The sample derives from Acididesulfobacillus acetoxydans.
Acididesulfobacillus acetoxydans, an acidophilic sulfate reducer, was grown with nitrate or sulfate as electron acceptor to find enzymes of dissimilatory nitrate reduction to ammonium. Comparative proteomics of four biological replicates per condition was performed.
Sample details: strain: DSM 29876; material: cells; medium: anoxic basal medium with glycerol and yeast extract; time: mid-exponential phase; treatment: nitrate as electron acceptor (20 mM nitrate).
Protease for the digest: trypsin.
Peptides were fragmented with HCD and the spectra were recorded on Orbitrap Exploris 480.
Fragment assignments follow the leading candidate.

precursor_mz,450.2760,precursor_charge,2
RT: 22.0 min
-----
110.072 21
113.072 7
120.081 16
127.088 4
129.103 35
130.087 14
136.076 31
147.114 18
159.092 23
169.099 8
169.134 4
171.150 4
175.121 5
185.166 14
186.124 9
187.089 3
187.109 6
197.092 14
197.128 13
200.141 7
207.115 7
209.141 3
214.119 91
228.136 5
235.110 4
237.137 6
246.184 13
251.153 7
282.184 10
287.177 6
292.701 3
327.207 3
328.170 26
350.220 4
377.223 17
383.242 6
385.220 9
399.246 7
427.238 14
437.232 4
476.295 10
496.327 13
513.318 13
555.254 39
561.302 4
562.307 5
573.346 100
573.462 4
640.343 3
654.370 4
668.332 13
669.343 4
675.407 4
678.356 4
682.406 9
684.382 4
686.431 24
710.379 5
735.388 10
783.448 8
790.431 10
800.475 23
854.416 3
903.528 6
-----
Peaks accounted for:
y1-H2O: 129.103
y1-NH3: 130.087
y1: 147.114
int(PV-CO): 169.134
a2: 186.124
b2-NH3: 197.092
int(PV): 197.128
int(NI-CO): 200.141
b2: 214.119
int(NI): 228.136
y2: 246.184
y5++: 287.177
b3: 327.207
int(PVM): 328.170
y3: 377.223
int(PVMV): 427.238
y4: 476.295
y5: 573.346
b6: 654.370
y6: 686.431
y7-NH3: 783.448
y7: 800.475
Peptide call: VNIPVMVK (confident)
Precursor mass error: +7.1 ppm
Share of listed intensity explained: 56%
Bond coverage: 7 of 7
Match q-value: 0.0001
From protein: Dihydroorotate dehydrogenase B (NAD(+)), catalytic subunit (DEACI_1593, A0A8S0X4N5)
Protein positions: 159-166
Protein's organism: Acididesulfobacillus acetoxydans
Neutral mass: 898.537 Da
Stretches of unproven order: none
Likely interfering peptide: GRPEDLWLHVK, charge 3, m/z 450.58; its peaks: y3 383.242, y4 496.327, b5 555.254, y5 682.406, b7 854.416